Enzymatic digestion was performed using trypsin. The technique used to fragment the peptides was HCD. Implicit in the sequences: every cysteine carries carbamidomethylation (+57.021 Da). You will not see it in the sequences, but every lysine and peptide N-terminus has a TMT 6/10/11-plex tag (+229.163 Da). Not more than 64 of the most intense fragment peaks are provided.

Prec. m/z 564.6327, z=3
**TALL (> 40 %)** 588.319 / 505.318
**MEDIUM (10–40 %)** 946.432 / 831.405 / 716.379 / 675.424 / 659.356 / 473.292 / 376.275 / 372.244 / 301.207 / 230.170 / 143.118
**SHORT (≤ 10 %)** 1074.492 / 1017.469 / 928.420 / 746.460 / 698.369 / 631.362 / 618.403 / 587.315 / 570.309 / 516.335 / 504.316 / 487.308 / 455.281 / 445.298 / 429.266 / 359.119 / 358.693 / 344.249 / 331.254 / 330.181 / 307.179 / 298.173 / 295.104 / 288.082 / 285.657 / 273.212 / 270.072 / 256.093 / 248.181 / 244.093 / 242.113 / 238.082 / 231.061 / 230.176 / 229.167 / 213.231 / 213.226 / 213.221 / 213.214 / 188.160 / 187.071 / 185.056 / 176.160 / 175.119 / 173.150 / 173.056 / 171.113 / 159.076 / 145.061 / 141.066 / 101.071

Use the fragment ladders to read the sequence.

Precursor m/z = 564.6327, charge = 3+, neutral mass = 1690.876 Da.

From the C-terminus, the y series, with water plus one proton (19.018) as its origin:
y1 376.275: +357.257 = K(+229.16)
y2 505.318: +129.043 = E
y3 618.403: +113.085 = L/I
y4 675.424: +57.021 = G
y5 746.460: +71.036 = A
From the last y ion to the intact peptide (MH+): 945.42 = a gap of unknown composition

b ladder as read from the N-terminus, with a proton (1.007) as the base:
b1 301.207: +300.200 = A with the terminal +229.16
b2 372.244: +71.037 = A
b3 473.292: +101.048 = T
b4 588.319: +115.027 = D
b5 659.356: +71.037 = A
b6 716.379: +57.023 = G
b7 831.405: +115.026 = D
b8 946.432: +115.027 = D
b9 1017.469: +71.037 = A
b10 1074.492: +57.023 = G
The whole peptide (MH+ - H2O) lies 599.38 above the last b ion, matching a gap of unknown composition

The matched peptide is AATDAGDDAGIEK, calculated mass 1690.878 Da. The mass differences alone cannot distinguish L from I.

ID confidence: 99%
Ions assigned: y1+ = 376.275, y2+ = 505.318, y3+ = 618.403, y4+ = 675.424, y5+ = 746.460, b1+ = 301.207, b2+ = 372.244, b3+ = 473.292, b4+ = 588.319, b5+ = 659.356, b6+ = 716.379, b7+ = 831.405, b8+ = 946.432, b9+ = 1017.469, b10+ = 1074.492, y2-H2O+ = 487.308, b3-H2O+ = 455.281, b4-H2O+ = 570.309, b6-H2O+ = 698.369, b8-H2O+ = 928.420, a1+ = 273.212, a2+ = 344.249, a3+ = 445.298, a5+ = 631.362, int GI-CO = 143.118, int GD-CO = 145.061, int DA-CO = 159.076, int GI = 171.113, int GD = 173.056, int DA = 187.071, int DD = 231.061, int DAG = 244.093, int GDD = 288.082, int DAGD = 359.119, cleaved tag = 230.170